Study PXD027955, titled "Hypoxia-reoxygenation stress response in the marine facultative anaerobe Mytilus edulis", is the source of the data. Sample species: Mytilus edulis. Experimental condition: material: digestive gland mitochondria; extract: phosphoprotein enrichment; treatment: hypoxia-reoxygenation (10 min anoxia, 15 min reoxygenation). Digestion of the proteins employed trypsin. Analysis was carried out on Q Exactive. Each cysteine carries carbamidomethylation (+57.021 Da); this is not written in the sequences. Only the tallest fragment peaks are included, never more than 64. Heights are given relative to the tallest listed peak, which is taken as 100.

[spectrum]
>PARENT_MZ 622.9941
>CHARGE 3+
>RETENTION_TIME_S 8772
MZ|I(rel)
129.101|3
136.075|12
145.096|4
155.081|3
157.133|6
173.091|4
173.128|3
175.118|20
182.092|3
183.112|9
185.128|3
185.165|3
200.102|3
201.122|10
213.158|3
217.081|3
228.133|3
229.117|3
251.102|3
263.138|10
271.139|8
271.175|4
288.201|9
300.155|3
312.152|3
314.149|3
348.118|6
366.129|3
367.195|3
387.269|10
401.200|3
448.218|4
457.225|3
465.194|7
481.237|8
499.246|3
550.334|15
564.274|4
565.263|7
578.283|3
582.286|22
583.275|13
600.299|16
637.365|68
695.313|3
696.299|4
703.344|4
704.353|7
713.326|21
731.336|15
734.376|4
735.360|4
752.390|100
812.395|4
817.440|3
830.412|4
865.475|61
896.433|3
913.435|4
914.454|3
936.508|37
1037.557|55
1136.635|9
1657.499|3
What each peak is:
- y6+, 752.390
- y5+, 637.365
- y7+, 865.475
- y9+, 1037.557
- y8+, 936.508
- b6-H2O+, 582.286
- b7-H2O+, 713.326
- y1+, 175.118
- b6+, 600.299
- b7+, 731.336
- y4+, 550.334
- b6-NH3+, 583.275
- Y immonium, 136.075
- int YV, 263.138
- int VT, 201.122
- y3+, 387.269
- y2+, 288.201
- int VT-H2O, 183.112
- y10+, 1136.635
- b3+, 271.139
- b5-H2O+, 481.237
- int DSYV, 465.194
- int AL-CO, 157.133
- int DSY-H2O, 348.118
- int TA-CO, 145.096
- b9-H2O+, 913.435
- y2-NH3+, 271.175
- a7+, 703.344
- b8+, 830.412
- int TA, 173.091
- y6-NH3+, 735.360
- y6-H2O+, 734.376
- b8-H2O+, 812.395
- int DT, 217.081
- int ALD, 300.155
- int DSY, 366.129
- int TA-H2O, 155.081
- int ALDT, 401.200
- int AL, 185.128
- int VT-CO, 173.128
- int VI-CO, 185.165
- int LD, 229.117
- b4-NH3+, 367.195
- int VI, 213.158
- b2+, 200.102
- b5+, 499.246
- int SY, 251.102
- b2-H2O+, 182.092
Rank 1: QAALDTMVTALDSYVIR
Posterior probability: 99%
PTMs: none | Chemical formula: C81H135N21O27S | Monoisotopic mass: 1865.9557 Da | Intensity explained: 92% | Cleavages seen: 14 of 16 | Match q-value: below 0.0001 | Species: Mytilus edulis | Measured neutral mass: 1865.960 Da